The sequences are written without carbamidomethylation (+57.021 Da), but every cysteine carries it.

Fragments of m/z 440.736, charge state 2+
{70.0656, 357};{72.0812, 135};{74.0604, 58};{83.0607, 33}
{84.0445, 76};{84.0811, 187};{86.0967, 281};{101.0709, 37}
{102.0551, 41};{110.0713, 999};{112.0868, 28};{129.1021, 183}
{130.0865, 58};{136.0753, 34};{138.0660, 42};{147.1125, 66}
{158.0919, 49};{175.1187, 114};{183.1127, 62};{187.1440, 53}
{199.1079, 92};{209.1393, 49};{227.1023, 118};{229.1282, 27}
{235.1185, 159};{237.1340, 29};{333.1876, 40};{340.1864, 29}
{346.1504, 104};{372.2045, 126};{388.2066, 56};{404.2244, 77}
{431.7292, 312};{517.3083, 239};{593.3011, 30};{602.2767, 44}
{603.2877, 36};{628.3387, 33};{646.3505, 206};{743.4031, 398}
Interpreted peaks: 175.12 (y1 +R), 333.19 (y3 +SA), 404.22 (y4 +A), 517.31 (y5 +L), 646.35 (y6 +E), 743.40 (y7 +P), 372.20 (y7++), 235.12 (b2 +HP), 158.09 (y1-NH3), 229.13 (y2-NH3), 628.34 (y6-H2O), 346.15 (b3-H2O), 431.73 (precursor-H2O++), 199.11 (internal PE-CO), 227.10 (internal PE), 340.19 (internal PEL), 70.07 (Imm-P), 84.04 (Imm-E-H2O), 86.10 (Imm-L/I), 102.06 (Imm-E), 110.07 (Imm-H), 112.09 (Imm-R-NH3)
Top candidate: HPELASAR (prob. 99%)
PTMs: none
Molecular formula: C37H61N13O12
Monoisotopic mass: 879.4563 Da
Explained intensity: 77%
Protein: CTNNA (MEDL_25726, A0A8S3RZT4)
Protein positions: 144-151
Stretches of unproven order: S6-A7

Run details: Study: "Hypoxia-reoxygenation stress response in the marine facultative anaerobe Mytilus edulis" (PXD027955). Sample organism: Mytilus edulis. Experimental condition: material: digestive gland mitochondria; extract: phosphoprotein enrichment; treatment: normoxic control. Cleaved with trypsin. Measurements were performed with Q Exactive as the instrument.